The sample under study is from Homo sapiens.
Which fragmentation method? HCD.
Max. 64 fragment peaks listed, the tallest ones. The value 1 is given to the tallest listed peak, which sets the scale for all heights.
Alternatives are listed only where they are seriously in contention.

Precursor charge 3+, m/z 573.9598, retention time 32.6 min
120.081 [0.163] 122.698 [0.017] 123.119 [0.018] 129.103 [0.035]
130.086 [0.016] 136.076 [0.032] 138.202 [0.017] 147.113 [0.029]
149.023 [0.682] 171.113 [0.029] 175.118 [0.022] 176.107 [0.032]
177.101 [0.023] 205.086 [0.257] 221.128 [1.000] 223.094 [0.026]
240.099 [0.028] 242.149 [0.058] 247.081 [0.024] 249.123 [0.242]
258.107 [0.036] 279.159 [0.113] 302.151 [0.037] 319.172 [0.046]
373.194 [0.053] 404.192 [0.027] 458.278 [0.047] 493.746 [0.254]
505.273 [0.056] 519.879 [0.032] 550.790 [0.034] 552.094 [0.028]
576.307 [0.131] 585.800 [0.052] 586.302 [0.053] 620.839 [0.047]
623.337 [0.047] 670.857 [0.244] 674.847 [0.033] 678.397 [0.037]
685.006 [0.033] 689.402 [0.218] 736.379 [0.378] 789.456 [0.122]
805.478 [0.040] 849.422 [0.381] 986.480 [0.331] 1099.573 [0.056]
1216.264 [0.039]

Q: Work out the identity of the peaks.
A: 175.118 -> y1 +R; 319.172 -> y3 +GS; 505.273 -> y5 +SV; 576.307 -> y6 +A; 689.402 -> y7 +I; 849.422 -> y8 +C(+57.02); 986.480 -> y9 +H; 493.746 -> y9(2+); 1099.573 -> y10 +L; 585.800 -> y11(2+) +A; 670.857 -> y13(2+) +GL; 736.379 -> y14(2+) +M; 249.123 -> b2 +TF; 221.128 -> a2; 171.113 -> int GL; 242.149 -> int GLA; 302.151 -> int MGL; 120.081 -> imm. F; 586.302 -> y11(2+)+i

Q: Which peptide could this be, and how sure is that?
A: TFMGLALHC(+57.02)IASVGSR
ID confidence: 0.99

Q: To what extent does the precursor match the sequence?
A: Expected m/z 573.9605; deviation -1.2 ppm.